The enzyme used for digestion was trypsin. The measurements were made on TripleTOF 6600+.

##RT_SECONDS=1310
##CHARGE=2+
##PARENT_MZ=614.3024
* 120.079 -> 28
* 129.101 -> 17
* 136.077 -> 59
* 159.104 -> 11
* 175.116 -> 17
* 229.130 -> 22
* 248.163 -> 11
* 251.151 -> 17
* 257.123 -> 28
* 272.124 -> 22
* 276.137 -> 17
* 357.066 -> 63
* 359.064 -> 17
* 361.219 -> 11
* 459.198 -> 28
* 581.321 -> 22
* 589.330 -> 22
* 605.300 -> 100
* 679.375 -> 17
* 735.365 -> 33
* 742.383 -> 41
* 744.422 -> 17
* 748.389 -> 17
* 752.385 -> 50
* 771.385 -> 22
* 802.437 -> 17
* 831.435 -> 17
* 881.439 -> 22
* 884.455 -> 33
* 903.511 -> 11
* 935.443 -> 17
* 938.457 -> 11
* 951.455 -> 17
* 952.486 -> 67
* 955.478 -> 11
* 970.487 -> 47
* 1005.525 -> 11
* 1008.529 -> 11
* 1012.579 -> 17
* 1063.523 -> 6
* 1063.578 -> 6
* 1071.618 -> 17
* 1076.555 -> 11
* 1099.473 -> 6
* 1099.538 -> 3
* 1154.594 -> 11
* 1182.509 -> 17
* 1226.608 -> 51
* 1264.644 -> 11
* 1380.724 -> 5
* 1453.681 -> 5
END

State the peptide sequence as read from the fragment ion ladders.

Taking the precursor at m/z 614.3024 with its charge of 2+, we get a neutral mass of 1226.590 Da.

Start at 19.018 (water plus a proton) and follow the y series from the C-terminus:
y1 175.116: +156.098 = R
y3 361.219: +186.103 = perhaps S + V (order unknown)
y5 589.330: +228.111 = perhaps D + L/I, or E + V, or M + P (order unknown)
y6 752.385: +163.055 = Y
y7 881.439: +129.054 = E
y8 952.486: +71.047 = A
y9 1099.538: +147.052 = F
Intact peptide (MH+) less the final y ion: 128.06 = Q

So far the sequence reads QFAEY[gap 228.111][gap 186.103]R, with masses in place of the unread parts.

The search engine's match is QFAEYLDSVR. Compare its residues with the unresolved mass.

228.111 = LD (calculated 228.111)
186.103 = SV (calculated 186.100)
Calculated mass 1226.593 Da; observed 1226.590 Da.

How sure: 99%
What each peak is:
y(1)	175.116
y(3)	361.219
y(5)	589.330
y(6)	752.385
y(7)	881.439
y(8)	952.486
y(9)	1099.538
b(2)	276.137
y(6)-NH3	735.365
y(8)-NH3	935.443
precursor-H2O^2	605.300
F immonium	120.079
Y immonium	136.077